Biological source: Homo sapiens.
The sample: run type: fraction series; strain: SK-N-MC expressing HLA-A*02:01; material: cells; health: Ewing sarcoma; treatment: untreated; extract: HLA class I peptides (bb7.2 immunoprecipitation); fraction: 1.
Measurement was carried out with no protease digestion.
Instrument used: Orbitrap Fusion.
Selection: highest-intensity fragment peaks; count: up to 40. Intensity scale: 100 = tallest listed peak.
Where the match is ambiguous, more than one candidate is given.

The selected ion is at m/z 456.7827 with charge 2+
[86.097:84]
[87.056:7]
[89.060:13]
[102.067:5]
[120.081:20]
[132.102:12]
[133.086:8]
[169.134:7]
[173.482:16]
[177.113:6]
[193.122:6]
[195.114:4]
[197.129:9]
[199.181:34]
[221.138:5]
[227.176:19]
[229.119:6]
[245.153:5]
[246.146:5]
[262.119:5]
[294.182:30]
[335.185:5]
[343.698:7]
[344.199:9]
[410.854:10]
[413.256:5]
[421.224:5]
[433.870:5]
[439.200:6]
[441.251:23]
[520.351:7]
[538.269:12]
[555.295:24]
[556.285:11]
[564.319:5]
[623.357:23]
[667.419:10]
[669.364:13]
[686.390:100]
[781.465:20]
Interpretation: LLPPVFNI
P(correct): 95%
Other candidates: none in contention
PTMs: none
Chemical formula: C46H73N9O10
Monoisotopic mass: 911.5480 Da
Precursor mass error: +3.1 ppm
Intensity explained: 74%
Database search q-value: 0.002
Protein: Interferon alpha/beta receptor 1 (IFNAR1, P17181)
Residues: 332-339
Species: Homo sapiens
Precursor neutral mass: 911.551 Da
Order not fixed by the main ion series: P3-V5
Peak annotations:
- immonium L/I, 86.097
- immonium N, 87.056
- immonium F, 120.081
- y1, 132.102
- PV-CO internal, 169.134
- PP internal, 195.114
- PV internal, 197.129
- a2, 199.181
- b2, 227.176
- y2-NH3, 229.119
- y2, 246.146
- FN internal, 262.119
- PPV internal, 294.182
- PVF internal, 344.199
- PPVF internal, 441.251
- b5, 520.351
- PPVFN internal, 555.295
- b6, 667.419
- y6-NH3, 669.364
- y6, 686.390
- b7, 781.465